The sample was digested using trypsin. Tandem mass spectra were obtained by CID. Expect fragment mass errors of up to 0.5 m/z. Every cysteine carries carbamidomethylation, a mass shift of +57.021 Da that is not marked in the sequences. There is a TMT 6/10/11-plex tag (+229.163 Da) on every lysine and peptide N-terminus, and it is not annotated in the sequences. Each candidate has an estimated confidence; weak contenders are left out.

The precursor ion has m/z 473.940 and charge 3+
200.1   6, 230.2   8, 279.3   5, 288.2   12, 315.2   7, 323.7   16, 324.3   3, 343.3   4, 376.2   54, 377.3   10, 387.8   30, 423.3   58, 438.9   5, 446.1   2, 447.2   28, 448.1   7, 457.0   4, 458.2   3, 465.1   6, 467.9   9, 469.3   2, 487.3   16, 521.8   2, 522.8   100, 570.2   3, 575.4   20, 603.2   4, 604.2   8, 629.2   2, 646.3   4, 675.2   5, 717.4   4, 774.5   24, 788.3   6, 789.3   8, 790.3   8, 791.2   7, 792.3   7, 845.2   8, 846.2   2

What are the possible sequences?
GAADMVAQAK
Confidence: very high

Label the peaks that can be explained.
288.2 (y(3)++), 323.7 (y(4)++), 376.2 (y(1)), 377.3 (y(1) M+1), 387.8 (b(6)++), 423.3 (b(7)++), 438.9 (y(6)++), 447.2 (y(2)), 448.1 (y(2) M+1), 467.9 (precursor-H2O+++), 487.3 (b(8)++ or y(7)-H2O++), 522.8 (b(9)++), 575.4 (y(3)), 646.3 (y(4)), 675.2 (b(5)), 774.5 (b(6)), 845.2 (b(7)), 846.2 (b(7) M+1)

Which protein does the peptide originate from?
Dihydropyrimidinase-related protein 4 (Dpysl4, O35098), residues 259 to 268.

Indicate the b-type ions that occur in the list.
b5, b6, b7 and b9.

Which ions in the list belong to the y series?
y1, y2, y3, y4 and y6.

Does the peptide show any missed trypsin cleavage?
No missed sites.